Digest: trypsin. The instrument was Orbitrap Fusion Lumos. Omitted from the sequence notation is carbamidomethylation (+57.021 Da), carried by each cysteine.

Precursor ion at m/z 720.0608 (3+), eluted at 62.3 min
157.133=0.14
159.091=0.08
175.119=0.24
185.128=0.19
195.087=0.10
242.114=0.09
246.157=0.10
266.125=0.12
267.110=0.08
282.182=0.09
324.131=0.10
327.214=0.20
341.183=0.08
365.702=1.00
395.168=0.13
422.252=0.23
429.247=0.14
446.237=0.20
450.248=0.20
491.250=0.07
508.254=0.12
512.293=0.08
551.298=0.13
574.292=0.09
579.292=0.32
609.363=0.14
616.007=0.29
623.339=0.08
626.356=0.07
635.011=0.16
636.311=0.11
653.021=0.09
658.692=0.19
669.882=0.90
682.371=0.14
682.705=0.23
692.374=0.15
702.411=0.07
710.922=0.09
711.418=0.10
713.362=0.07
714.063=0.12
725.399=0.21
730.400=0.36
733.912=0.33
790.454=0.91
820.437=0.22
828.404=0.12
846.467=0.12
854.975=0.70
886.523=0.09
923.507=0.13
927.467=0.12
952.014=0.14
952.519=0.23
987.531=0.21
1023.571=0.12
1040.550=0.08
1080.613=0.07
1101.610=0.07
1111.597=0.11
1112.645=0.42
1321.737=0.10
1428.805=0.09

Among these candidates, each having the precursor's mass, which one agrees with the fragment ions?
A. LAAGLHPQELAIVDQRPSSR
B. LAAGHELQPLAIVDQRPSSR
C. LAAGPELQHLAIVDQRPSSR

B: LAAGHELQPLAIVDQRPSSR.

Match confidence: 99%
Ions assigned: a2 157.133, y1 175.119, b2 185.128, internal GH 195.087, internal AGH 266.125, internal HE 267.110, internal PLA 282.182, internal GHE 324.131, y6++ 365.702, internal AGHE 395.168, a5 422.252, y4 446.237, b5 450.248, internal HELQ 508.254, a6 551.298, b6 579.292, internal PLAIVD 609.363, y17+++ 635.011, y18+++ 658.692, y12++ 669.882, y19+++ 682.371, y19+++ 13C 682.705, b7 692.374, p-H2O+++ 714.063, y13-NH3++ 725.399, y6 730.400, y13++ 733.912, y14++ 790.454, b8 820.437, y7-NH3 828.404, y15-NH3++ 846.467, y15++ 854.975, y16++ 923.507, y8-NH3 927.467, y17++ 952.014, y17++ 13C 952.519, y18++ 987.531, y9-NH3 1040.550, b11 1101.610, y10-NH3 1111.597, y12-NH3 1321.737, b14 1428.805